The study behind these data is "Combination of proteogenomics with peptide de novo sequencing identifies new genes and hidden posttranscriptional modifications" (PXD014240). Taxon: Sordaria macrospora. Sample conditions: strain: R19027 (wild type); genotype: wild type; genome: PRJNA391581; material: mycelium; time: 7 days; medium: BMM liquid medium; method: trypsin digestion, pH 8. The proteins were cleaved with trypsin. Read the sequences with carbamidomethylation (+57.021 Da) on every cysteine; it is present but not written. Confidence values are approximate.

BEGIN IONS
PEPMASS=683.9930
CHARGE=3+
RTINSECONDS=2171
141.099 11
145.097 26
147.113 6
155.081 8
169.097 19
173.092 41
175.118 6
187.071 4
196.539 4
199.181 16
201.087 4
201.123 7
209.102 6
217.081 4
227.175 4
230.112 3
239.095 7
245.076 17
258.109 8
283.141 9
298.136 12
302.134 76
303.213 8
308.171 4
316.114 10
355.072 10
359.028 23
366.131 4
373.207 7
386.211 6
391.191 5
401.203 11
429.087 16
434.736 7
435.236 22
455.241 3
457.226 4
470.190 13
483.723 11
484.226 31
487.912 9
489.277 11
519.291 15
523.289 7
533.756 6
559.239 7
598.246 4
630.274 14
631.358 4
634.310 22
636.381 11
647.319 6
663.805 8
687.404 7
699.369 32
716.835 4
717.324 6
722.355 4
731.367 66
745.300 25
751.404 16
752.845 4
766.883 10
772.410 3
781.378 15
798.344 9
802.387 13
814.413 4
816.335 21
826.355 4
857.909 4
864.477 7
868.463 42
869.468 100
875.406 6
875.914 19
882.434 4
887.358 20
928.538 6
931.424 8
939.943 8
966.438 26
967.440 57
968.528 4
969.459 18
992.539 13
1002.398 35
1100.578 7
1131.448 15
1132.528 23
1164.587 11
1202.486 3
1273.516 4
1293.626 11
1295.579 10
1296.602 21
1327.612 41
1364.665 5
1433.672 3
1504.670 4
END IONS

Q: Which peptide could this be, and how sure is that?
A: ATQFVAHYYSTFDTDRK (confidence 99%)

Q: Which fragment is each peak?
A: a2 at 145.097, y1 at 147.113, b2-18 at 155.081, b2 at 173.092, b3-18 at 283.141, y2 at 303.213, y6^2 at 391.191, y4 at 519.291, y5 at 634.310, y11^2 at 716.835, y6 at 781.378, y14^2 at 875.406, y7 at 882.434, y8 at 969.459, y9 at 1132.528, y10 at 1295.579